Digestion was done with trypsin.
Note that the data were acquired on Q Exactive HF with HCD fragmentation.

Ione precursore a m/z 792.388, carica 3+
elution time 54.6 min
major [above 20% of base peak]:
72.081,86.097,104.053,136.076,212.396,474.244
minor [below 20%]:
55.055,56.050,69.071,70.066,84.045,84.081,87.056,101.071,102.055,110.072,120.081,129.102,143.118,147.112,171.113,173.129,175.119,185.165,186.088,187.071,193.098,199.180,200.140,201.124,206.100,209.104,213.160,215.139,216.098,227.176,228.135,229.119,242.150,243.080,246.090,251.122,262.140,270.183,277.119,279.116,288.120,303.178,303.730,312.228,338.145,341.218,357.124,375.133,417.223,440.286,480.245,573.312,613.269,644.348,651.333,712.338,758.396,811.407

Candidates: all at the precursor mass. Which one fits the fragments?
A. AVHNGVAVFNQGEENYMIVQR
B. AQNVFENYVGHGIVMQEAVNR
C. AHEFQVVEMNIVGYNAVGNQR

Chosen: C (AHEFQVVEMNIVGYNAVGNQR). A count of matched b and y ions gives 3 for A, 1 for B and 12 for C.

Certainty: firm, 99%
Fragment ions: 175.119 y1 | 303.178 y2 | 417.223 y3 | 474.244 y4 | 573.312 y5 | 644.348 y6 | 758.396 y7 | 209.104 b2 | 338.145 b3 | 613.269 b5 | 712.338 b6 | 811.407 b7 | 143.118 int. AV-CO | 171.113 int. AV | 185.165 int. IV-CO | 186.088 int. NA | 200.140 int. QV-CO | 201.124 int. VE-CO | 213.160 int. IV | 228.135 int. QV | 229.119 int. VE | 246.090 int. MN | 270.183 int. IVG | 277.119 int. EF | 357.124 int. EMN-H2O | 375.133 int. EMN | 72.081 imm. V | 84.045 imm. E-H2O | 86.097 imm. L/I | 87.056 imm. N | 101.071 imm. Q | 102.055 imm. E | 104.053 imm. M | 110.072 imm. H | 120.081 imm. F | 136.076 imm. Y